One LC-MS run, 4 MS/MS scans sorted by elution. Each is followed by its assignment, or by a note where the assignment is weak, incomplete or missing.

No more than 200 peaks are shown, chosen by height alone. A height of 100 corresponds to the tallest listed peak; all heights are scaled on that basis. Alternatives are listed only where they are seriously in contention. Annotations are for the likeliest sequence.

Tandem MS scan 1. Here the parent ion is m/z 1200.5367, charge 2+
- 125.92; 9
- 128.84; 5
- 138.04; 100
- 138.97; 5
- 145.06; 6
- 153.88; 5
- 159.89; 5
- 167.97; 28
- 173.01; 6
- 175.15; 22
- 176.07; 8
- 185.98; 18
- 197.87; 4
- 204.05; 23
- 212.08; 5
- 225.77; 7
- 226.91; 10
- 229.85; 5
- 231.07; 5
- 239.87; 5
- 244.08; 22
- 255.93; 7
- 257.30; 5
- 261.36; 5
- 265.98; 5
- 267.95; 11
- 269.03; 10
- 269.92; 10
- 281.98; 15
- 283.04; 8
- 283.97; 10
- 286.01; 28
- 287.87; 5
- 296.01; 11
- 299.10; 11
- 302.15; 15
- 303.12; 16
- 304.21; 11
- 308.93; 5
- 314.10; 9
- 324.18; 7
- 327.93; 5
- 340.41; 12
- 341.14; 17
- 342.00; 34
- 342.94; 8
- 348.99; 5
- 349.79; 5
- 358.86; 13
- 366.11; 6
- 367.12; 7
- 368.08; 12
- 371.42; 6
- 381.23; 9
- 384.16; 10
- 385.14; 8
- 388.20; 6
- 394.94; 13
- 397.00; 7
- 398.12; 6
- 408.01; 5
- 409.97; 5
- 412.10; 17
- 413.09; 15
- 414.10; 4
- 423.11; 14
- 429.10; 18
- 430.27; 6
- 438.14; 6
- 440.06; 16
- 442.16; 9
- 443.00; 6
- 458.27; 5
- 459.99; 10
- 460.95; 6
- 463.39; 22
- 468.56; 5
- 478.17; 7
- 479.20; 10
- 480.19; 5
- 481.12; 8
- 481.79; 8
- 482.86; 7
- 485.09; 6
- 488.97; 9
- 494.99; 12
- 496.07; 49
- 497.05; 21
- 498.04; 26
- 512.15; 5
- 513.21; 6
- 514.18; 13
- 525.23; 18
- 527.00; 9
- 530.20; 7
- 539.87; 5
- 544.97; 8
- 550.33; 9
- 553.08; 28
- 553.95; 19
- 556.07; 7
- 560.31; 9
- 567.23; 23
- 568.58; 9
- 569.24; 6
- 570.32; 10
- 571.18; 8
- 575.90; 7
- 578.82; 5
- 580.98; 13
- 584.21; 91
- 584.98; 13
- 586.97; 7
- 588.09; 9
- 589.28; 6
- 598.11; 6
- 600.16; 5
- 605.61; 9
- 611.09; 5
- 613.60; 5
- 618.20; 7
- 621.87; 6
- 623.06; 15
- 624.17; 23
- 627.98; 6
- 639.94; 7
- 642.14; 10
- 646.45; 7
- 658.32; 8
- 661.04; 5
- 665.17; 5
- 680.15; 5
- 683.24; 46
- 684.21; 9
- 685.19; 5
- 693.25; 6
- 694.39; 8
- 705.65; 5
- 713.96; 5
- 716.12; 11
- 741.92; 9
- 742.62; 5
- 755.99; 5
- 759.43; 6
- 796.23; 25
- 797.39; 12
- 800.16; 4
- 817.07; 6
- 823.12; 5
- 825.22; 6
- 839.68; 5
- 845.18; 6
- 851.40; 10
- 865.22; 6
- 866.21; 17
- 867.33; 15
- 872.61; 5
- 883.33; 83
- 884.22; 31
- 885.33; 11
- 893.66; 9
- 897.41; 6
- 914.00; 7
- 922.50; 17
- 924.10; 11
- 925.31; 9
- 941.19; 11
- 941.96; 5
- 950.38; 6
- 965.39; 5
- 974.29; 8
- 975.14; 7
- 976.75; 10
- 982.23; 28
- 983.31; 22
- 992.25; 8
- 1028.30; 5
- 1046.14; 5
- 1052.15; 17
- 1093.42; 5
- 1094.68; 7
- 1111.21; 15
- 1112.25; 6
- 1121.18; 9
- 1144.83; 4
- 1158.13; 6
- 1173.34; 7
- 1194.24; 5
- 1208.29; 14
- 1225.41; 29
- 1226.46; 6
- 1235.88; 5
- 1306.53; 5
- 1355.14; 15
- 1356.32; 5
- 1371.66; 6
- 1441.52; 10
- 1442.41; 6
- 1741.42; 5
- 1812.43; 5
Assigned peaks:
175.15	y1
226.91	b2-17
244.08	b2
286.01	y2-17
303.12	y2
342.00	b3-17
358.86	b3
412.10	b4-18
423.11	y3-17
440.06	y3
479.20	y4-18
514.18	b5-17
584.21	y5
588.09	b6
642.14	b7-17
665.17	y6-18
683.24	y6
684.21	y6 iso1
716.12	b8
796.23	y7
797.39	y7 iso1
883.33	y8
884.22	y8 iso1
941.19	b10-18
965.39	y9-17
982.23	y9
983.31	y9 iso1
1028.30	b11-18
1046.14	b11
1093.42	y10-18
1111.21	y10
1112.25	y10 iso1
1225.41	y11
1226.46	y11 iso1
1441.52	y13
1442.41	y13 iso1
Matches:
  QDDATGAGQDSENEVSLVSGHQR (near certain)

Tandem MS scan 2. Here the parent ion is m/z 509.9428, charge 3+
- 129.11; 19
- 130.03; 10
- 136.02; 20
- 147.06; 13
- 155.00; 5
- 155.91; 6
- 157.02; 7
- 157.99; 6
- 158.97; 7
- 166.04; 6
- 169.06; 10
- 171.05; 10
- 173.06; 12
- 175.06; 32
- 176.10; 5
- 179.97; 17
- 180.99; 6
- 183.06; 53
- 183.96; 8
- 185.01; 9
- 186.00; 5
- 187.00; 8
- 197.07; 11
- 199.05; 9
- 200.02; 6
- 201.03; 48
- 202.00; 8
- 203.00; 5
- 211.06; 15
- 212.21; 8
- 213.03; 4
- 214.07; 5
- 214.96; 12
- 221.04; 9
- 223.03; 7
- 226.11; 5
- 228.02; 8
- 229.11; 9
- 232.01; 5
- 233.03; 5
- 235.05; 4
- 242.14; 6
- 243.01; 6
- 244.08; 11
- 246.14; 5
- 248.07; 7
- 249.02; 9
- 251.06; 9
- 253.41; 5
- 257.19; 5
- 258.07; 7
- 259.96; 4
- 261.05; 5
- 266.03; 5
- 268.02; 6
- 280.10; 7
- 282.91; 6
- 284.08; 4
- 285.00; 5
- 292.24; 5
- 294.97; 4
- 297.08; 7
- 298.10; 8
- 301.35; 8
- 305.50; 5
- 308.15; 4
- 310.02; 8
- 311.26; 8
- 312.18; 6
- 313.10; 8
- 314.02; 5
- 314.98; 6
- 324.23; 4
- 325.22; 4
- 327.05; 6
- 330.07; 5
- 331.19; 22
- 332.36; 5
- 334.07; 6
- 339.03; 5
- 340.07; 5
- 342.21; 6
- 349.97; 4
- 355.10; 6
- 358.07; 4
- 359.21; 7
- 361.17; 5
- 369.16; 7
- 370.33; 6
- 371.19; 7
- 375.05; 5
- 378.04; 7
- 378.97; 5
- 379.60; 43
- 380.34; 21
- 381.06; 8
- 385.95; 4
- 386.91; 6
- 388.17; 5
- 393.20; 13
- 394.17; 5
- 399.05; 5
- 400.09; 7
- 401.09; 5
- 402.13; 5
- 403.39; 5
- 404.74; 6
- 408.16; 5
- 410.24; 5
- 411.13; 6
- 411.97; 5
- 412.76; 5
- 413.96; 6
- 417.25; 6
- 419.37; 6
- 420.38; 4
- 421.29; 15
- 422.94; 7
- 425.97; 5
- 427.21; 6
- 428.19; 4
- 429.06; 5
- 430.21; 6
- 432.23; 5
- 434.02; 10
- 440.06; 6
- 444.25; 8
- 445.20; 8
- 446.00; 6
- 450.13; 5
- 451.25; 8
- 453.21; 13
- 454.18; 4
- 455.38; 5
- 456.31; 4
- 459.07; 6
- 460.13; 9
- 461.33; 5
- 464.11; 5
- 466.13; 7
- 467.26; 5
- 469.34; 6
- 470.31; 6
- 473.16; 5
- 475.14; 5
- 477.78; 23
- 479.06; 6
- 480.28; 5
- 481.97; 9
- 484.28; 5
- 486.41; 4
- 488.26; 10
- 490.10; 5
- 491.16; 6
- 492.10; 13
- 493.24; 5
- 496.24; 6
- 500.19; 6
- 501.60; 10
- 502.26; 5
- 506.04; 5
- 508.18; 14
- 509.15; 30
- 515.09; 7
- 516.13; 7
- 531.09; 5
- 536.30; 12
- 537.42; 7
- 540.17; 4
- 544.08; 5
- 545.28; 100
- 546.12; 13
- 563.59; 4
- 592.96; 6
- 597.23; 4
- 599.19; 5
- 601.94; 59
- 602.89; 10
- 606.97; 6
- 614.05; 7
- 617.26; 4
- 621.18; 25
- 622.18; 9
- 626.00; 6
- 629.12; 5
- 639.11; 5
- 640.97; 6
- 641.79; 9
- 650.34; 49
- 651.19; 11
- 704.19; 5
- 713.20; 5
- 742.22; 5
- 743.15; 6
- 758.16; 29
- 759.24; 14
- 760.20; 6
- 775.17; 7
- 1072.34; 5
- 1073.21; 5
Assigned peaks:
175.06	y1
201.03	a2
211.06	b2-18
229.11	b2
331.19	y2
381.06	y6^2
421.29	b4-18
434.02	y11^3 or b8^2
445.20	y7^2
477.78	b9^2
545.28	y9^2
601.94	y10^2
650.34	y11^2
Matches:
  EVPISLEVSQDRR (near certain)

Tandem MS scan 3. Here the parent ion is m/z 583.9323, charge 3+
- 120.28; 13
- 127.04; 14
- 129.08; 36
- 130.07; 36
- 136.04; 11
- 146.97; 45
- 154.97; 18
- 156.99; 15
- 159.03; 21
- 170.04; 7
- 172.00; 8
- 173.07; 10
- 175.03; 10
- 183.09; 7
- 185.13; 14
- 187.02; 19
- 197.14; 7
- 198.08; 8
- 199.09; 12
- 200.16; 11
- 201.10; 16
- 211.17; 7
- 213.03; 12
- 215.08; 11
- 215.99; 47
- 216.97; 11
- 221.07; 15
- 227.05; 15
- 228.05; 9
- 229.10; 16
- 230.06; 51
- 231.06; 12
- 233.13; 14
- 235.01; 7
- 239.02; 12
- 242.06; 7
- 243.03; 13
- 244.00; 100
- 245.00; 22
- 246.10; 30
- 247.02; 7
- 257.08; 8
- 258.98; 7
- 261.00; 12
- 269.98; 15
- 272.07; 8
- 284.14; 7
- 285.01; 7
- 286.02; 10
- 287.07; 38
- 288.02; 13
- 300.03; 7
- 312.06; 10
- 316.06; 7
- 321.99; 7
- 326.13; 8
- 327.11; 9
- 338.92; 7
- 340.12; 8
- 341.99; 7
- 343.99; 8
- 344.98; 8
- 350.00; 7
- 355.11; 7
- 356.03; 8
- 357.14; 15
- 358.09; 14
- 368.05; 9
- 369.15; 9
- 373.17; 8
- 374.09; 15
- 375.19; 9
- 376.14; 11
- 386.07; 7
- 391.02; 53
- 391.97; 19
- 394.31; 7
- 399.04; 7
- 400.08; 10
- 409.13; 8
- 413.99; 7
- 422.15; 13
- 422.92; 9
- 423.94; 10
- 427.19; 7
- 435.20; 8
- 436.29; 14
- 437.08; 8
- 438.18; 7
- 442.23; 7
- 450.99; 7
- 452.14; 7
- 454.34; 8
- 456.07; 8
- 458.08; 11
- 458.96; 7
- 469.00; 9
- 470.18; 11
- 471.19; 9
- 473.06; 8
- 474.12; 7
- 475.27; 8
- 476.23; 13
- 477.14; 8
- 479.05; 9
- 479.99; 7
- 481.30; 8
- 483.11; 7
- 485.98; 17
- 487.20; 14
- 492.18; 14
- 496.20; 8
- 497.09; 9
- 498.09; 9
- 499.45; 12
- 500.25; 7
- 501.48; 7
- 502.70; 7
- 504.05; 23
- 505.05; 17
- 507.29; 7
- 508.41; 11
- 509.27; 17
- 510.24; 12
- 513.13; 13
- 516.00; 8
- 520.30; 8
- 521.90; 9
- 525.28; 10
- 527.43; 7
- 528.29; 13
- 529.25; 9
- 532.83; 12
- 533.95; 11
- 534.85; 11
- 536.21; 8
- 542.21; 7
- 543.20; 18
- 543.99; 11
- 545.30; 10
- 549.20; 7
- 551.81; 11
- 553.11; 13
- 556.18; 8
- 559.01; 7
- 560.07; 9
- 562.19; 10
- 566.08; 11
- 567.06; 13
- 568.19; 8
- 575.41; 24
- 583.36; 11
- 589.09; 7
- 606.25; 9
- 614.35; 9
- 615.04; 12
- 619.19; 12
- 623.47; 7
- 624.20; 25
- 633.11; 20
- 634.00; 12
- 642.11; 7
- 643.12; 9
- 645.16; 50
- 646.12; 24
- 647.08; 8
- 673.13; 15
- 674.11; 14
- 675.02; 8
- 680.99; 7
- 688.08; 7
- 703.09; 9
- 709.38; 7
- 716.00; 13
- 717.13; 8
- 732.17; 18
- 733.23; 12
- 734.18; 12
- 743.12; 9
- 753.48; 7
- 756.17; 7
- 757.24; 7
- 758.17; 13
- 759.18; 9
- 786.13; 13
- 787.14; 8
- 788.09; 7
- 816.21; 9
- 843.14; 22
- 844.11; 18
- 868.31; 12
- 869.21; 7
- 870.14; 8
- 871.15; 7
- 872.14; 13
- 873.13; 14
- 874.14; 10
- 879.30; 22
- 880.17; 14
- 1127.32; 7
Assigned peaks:
175.03	y1
243.03	b2
244.00	b4^2
343.99	a3
436.29	b8^2
504.05	y4
566.08	b10^2 or b5-18
619.19	y5
732.17	y6
879.30	y7
880.17	y7 iso1
Matches:
  ELEDPESAM[Oxidation]LDTLDR (very likely)

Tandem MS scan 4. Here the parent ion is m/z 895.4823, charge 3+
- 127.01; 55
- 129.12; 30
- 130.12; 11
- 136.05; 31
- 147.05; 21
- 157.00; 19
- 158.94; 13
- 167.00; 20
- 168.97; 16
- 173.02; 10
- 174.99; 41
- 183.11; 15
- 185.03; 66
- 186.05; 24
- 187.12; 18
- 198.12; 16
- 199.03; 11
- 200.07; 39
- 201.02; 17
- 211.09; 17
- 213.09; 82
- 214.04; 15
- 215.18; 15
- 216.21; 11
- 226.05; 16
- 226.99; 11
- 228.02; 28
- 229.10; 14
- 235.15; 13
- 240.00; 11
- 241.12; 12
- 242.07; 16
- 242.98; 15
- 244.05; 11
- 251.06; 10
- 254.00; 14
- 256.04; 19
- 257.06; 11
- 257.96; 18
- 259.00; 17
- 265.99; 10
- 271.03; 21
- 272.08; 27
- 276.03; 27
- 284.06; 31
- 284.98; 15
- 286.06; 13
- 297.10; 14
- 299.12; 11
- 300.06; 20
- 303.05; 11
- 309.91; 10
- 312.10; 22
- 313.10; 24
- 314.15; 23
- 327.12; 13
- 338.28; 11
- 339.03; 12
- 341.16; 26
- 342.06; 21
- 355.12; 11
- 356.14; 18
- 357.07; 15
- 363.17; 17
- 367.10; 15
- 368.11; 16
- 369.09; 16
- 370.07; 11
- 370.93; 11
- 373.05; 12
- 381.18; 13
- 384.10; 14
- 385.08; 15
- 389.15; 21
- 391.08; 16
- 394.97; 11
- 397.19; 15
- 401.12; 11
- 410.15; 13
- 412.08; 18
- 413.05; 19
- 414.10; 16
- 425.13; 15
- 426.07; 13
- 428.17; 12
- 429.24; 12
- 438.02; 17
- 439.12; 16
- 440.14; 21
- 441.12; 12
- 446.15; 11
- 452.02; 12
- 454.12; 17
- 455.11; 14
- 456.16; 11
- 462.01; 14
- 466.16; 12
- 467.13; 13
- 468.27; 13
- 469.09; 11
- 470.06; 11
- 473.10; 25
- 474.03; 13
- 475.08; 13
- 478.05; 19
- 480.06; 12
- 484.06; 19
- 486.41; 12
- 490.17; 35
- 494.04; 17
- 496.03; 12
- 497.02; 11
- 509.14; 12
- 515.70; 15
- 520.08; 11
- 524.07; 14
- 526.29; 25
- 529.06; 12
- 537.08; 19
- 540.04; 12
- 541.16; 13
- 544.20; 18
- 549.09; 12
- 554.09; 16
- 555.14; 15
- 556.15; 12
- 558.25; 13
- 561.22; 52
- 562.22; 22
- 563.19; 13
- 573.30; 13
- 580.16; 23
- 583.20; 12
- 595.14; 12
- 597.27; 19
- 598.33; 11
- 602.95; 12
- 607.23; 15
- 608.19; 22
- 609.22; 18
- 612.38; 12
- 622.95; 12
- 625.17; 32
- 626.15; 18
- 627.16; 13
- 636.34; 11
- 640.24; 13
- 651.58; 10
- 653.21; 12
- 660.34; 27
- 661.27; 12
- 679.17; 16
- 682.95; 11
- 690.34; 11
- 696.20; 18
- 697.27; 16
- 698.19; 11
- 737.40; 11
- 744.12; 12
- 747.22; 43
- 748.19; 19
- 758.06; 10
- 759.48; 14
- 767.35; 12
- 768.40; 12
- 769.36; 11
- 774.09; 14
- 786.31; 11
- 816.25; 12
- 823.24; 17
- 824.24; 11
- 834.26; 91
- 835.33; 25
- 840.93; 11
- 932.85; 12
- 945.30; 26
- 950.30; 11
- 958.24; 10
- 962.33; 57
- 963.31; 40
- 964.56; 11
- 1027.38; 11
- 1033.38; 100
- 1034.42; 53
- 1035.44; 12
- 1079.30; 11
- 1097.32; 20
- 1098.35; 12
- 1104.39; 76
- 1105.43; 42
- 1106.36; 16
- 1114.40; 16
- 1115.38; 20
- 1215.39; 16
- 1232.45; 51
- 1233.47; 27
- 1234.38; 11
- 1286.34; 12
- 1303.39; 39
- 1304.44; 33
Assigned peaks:
136.05	Imm-Y
174.99	y1
185.03	a2
213.09	b2
526.29	b5
1286.34	y22^2
Matches:
  [Acetyl]-AVISLLFLAVM[Oxidation]YVVHHPLM[Oxidation]VSDR (toss-up)

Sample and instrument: Material from Homo sapiens was analysed. Sample conditions: run type: fraction series; material: subcutaneous adipose tissue; fraction: gel slice 1. Digest: trypsin. Source instrument: Orbitrap Fusion Lumos. Fragment masses are of low resolution, good to about 0.5 m/z.